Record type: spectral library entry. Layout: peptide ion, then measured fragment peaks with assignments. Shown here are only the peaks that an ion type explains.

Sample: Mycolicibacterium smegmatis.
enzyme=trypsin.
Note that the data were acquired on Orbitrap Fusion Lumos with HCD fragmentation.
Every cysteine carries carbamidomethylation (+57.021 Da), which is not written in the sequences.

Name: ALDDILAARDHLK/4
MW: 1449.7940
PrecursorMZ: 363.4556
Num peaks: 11
129.102 57 y1-H2O
130.086 32 y1-NH3
147.112 60 y1
157.133 100 a2
185.127 37 b2
260.196 26 y2
397.219 25 y7-NH3++
405.731 38 y7++
415.180 36 b4
462.273 26 y8++
810.454 23 y7
Est. probability: 99%

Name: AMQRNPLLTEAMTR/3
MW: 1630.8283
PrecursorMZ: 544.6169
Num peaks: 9
175.118 24 y1
276.166 17 y2
478.243 69 y4
601.284 71 b5
607.283 41 y5
708.330 91 y6
715.379 39 y12++
811.419 52 b7
821.415 100 y7
Est. probability: 99%

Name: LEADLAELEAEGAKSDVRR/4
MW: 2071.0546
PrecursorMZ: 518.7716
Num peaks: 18
175.118 18 y1
187.070 8 internal AD
215.138 66 a2
215.647 47 y3++
243.133 52 b2
300.154 24 internal ADL
314.170 10 b3
411.186 14 b4-H2O
430.286 10 y3
444.752 33 y8++
509.275 14 y9++
544.792 63 y10++
609.313 76 y11++
665.855 89 y12++
730.376 99 y13++
765.894 100 y14++
822.437 23 y15++
879.948 16 y16++
Est. probability: 99%

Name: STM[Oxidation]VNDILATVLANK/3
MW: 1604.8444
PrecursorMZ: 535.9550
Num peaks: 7
332.191 23 y3
445.276 100 y4
544.343 26 y5
645.391 65 y6
664.258 70 b6
716.428 99 y7
777.338 49 b7
Est. probability: 99%